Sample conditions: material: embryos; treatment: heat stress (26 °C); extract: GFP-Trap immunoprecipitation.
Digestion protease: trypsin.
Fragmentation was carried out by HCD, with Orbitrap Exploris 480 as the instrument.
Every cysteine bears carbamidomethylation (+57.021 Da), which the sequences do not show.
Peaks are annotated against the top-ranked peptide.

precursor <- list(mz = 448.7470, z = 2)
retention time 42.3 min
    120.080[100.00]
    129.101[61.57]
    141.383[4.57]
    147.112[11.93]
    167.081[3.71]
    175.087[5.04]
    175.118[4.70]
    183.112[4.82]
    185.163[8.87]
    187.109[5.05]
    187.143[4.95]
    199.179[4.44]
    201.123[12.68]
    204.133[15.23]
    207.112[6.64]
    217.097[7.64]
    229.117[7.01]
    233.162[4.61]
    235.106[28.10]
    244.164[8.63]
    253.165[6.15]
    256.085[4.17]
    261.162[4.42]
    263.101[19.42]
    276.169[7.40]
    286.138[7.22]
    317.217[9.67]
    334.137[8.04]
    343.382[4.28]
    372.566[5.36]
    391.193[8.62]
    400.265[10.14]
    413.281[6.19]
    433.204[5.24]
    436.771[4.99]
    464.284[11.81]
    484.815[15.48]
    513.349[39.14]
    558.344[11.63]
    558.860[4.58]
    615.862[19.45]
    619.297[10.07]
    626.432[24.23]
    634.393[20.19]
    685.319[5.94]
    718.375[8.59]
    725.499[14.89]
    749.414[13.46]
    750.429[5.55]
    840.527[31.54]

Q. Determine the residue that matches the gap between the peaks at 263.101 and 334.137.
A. The separation is 71.036, consistent with alanine (A) at residue mass 71.037.

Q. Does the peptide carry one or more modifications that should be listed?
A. No, there is none to report.

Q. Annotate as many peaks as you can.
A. y1 = 147.112, y2 = 204.133, y3 = 317.217, y4 = 464.284, y6 = 634.393, y7 = 749.414, b2 = 263.101, b3 = 334.137, b4 = 433.204, y1-H2O = 129.101, y2-NH3 = 187.109, a2 = 235.106, internal DAV = 286.138, Imm-F = 120.080

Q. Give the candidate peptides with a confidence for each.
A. FDAVFLGK
Probability: 99%

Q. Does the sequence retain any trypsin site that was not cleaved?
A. No.